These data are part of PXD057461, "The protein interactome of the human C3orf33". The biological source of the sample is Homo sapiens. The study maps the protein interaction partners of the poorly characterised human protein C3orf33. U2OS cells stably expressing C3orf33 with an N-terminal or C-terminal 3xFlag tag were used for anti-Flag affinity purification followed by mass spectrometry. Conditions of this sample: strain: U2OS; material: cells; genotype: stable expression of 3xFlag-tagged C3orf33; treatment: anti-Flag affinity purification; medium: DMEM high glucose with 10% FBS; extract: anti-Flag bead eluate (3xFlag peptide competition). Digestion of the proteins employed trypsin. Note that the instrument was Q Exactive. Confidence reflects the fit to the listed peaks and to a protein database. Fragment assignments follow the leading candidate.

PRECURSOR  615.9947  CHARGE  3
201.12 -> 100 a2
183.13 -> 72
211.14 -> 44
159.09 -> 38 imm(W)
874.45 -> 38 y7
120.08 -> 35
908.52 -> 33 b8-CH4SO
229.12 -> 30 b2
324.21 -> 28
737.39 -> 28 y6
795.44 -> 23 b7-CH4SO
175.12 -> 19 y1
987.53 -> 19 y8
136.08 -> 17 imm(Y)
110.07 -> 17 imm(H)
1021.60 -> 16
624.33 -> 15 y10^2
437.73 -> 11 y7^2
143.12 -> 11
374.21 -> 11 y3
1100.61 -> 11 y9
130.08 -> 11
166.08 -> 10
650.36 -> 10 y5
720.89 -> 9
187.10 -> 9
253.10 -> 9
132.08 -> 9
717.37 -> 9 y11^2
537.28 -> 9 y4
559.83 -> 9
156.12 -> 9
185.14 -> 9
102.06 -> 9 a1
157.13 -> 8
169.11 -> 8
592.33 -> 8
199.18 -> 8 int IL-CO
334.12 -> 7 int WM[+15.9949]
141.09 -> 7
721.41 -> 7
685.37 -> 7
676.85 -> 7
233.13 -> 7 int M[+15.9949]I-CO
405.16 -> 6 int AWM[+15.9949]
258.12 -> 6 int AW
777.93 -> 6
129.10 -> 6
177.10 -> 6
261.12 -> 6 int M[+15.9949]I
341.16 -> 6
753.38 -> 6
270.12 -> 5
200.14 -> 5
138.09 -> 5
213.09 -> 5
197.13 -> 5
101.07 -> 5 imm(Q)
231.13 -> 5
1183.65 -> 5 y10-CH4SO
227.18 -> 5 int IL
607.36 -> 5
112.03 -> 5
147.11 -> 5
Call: EVLAWM[+15.9949]ILHSLYQAR
Est. probability: 0.99
PTMs: oxidation on M6; Elemental formula: C85H132N22O22S; Matched intensity: 54%; Cleavages seen: 11 of 14; Species: Homo sapiens; Precursor neutral mass: 1844.962 Da; Residues whose order the peaks leave open: E1-V2, L3-A4, Q13-A14